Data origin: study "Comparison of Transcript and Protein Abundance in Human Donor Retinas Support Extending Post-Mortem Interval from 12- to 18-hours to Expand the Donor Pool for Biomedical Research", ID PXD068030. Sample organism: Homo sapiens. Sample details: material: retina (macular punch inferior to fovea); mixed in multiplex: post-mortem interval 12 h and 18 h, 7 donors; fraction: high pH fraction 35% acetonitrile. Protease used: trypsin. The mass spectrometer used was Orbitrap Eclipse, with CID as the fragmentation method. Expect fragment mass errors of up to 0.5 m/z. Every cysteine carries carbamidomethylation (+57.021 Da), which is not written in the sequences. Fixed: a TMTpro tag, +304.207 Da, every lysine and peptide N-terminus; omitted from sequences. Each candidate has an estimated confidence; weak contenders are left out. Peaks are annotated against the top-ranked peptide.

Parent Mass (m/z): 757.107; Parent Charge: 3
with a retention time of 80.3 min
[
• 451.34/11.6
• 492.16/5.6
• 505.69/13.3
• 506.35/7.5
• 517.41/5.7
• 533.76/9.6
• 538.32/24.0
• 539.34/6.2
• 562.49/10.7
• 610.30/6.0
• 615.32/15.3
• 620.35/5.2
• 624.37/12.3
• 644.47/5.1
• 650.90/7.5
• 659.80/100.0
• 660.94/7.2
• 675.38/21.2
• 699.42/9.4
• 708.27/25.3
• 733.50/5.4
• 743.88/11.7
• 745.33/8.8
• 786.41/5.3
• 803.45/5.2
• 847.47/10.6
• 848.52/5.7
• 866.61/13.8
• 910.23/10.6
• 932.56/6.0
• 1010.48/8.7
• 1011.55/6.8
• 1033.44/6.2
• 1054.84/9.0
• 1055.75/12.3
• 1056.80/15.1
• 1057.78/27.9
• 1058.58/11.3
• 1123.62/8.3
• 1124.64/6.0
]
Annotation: y1 at 451.34, y2 at 538.32, y3 at 675.38, y4 at 803.45, y6 at 1033.44, y6^2+ at 517.41, b3 at 620.35, b4 at 733.50, b5 at 847.47, b6 at 1010.48, b7 at 1123.62, b7^2+ at 562.49, b12^2+ at 866.61, b13^2+ at 910.23, y4-NH3 at 786.41, y2 isotope at 539.34, b5 isotope at 848.52, b6 isotope at 1011.55, b7 isotope at 1124.64
Proposed peptides:
  TTLLNYILTEQHSK, 0.99
Elemental formula: C90[13C]14H171N21[15N]4O30
Intensity explained: 35%
Cleavages seen: 10 of 13
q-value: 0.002
Residues the ladder does not order: T1-L3, T9-E10